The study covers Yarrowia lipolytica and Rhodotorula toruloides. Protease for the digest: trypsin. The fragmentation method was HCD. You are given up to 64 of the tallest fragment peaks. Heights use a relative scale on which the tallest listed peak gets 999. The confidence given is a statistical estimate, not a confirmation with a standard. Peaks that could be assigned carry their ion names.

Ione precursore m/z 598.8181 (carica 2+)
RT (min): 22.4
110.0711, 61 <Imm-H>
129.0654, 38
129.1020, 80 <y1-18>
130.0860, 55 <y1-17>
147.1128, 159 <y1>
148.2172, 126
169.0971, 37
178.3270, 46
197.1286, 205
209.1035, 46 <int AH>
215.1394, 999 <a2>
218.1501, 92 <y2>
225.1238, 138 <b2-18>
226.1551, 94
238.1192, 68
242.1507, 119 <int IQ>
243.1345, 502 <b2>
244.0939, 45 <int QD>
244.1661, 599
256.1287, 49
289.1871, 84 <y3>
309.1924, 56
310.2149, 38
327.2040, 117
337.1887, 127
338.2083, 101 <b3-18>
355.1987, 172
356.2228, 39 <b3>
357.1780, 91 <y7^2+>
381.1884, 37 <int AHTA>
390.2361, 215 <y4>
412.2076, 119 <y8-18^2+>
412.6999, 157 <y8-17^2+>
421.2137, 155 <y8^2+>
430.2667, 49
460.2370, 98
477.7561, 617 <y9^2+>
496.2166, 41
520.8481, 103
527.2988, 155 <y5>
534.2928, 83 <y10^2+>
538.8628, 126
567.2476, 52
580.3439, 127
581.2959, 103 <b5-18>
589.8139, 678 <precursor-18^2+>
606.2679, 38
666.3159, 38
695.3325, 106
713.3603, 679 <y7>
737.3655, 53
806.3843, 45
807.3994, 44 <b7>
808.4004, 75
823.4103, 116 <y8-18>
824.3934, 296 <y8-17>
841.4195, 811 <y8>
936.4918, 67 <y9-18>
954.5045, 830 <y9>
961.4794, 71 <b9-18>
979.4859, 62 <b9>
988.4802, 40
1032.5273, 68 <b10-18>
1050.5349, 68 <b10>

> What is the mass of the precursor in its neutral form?
Neutral mass: 1195.622 Da; formula: (m/z − 1.00728) × 2.

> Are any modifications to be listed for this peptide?
None.

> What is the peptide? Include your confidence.
EIIQDAHTAAK (99%)

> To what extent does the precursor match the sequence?
Expected m/z 598.8171; deviation +1.6 ppm.

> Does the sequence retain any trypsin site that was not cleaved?
No.

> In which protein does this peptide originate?
Large ribosomal subunit protein bL28m (FGENESH: predicted gene_2.199, A0A0K3C661, Rhodotorula toruloides), residues 106 to 116; it is shared, with other genes numbering 1.

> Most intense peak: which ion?
m/z 215.1394 represents a2, namely the first 2 residues (EI), charge 1+, minus CO.